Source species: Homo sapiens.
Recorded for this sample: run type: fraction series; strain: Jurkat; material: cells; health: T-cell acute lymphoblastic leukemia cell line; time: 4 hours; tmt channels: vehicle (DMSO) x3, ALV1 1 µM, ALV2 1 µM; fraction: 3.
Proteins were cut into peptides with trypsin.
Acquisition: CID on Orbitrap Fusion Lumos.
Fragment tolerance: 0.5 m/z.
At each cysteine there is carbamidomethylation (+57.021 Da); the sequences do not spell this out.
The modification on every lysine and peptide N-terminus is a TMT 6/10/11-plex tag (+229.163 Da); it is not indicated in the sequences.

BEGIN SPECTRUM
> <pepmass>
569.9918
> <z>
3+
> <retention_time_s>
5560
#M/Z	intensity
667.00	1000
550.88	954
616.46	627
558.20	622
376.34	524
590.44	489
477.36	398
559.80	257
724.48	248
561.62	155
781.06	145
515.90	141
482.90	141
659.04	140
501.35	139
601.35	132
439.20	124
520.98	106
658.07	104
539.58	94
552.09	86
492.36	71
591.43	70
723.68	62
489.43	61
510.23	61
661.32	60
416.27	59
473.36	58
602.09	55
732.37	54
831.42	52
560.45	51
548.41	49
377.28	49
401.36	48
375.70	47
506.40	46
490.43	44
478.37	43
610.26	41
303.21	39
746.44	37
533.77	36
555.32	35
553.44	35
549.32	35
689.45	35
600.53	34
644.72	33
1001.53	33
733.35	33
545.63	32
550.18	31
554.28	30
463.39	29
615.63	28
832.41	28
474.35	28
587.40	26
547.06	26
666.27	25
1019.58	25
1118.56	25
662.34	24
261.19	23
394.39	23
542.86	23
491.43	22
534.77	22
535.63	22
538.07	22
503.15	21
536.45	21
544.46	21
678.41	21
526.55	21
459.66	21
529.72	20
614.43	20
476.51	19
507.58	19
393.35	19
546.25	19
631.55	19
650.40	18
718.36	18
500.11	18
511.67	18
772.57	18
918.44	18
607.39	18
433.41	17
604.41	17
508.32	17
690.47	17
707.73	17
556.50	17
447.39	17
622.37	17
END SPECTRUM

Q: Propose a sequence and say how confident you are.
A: EPM[Oxidation]DLSTVITK, secure

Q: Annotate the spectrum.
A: 376.34 is y_1; 377.28 is y_1 iso1; 439.20 is y_6(2+); 477.36 is y_2; 478.37 is y_2 iso1; 501.35 is b_7-18(2+); 550.88 is b_8-18(2+); 553.44 is y_8(2+); 559.80 is b_8(2+); 590.44 is y_3; 591.43 is y_3 iso1; 616.46 is b_9(2+); 658.07 is b_10-18(2+); 667.00 is b_10(2+); 689.45 is y_4; 690.47 is y_4 iso1; 831.42 is b_5; 832.41 is b_5 iso1; 1019.58 is b_7; 1118.56 is b_8

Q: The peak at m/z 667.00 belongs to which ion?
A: Peak at m/z 667.00, assigned b_10(2+): the first 10 residues (EPMDLSTVIT), charge 2+.